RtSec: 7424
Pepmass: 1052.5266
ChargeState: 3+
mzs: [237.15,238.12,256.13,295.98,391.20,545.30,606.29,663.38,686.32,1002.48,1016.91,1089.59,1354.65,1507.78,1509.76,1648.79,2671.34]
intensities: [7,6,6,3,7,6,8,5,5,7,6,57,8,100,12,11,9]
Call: YGLETANPVGPDGTYLPGTYPTLDGVNVFK (confidence 0.60)
Fragment ions:
y6	663.38
y10	1089.59
y10^2	545.30
y14	1507.78
b10	1002.48
b16	1648.79
b14-H2O	1354.65
int PGT-H2O	238.12
int PGT	256.13

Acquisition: Sample from Salmonella enterica subsp. enterica serovar Typhimurium str. 14028S. Late-log cells lysed in 9.3 M urea; DTT reduction, iodoacetamide alkylation, LysC/trypsin digestion; nano-LC on PepMap C18 (50 cm, 180 min gradient) with Q Exactive Plus, data-dependent MS/MS, label-free quantification. The sample: strain: 14028s (NCTC 12023); genotype: wild type; material: whole cell lysate; treatment: growth temperature 20 °C; medium: LB medium. The protease used was trypsin.